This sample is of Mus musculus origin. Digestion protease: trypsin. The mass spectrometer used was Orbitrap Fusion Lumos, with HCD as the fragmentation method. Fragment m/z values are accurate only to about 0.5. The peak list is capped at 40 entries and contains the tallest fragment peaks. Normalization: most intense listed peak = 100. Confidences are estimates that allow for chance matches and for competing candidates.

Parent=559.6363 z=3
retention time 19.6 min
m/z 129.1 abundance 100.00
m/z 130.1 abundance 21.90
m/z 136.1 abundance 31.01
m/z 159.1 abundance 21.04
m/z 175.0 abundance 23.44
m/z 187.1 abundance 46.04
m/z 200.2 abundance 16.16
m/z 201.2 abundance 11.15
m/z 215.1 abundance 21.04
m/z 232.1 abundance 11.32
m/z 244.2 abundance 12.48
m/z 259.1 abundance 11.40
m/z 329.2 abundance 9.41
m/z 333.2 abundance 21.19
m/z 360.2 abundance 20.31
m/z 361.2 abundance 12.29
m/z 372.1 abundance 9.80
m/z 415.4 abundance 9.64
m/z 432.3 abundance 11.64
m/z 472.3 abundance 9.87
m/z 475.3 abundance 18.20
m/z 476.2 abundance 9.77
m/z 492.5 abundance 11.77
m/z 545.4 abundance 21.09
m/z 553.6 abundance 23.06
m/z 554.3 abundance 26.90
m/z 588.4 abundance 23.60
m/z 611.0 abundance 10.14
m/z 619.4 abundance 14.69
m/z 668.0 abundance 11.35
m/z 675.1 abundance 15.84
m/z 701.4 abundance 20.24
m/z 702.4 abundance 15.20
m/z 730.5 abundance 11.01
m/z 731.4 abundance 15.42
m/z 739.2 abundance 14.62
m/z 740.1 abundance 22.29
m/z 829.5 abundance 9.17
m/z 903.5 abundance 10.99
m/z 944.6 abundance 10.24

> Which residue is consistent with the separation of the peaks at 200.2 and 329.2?
The match is glutamate (E): gap 129.0, residue mass 129.0.

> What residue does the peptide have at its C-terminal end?
That is arginine (R).

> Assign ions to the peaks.
  136.1 imm Y
  175.0 y1
  200.2 b2
  215.1 y2-NH3
  232.1 y2
  329.2 b3
  360.2 y3
  415.4 y7²⁺
  472.3 y8²⁺
  475.3 y4
  588.4 y5
  675.1 y11²⁺
  701.4 y6
  829.5 y7

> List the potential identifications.
AKEEIYNQLLDKGR [confident]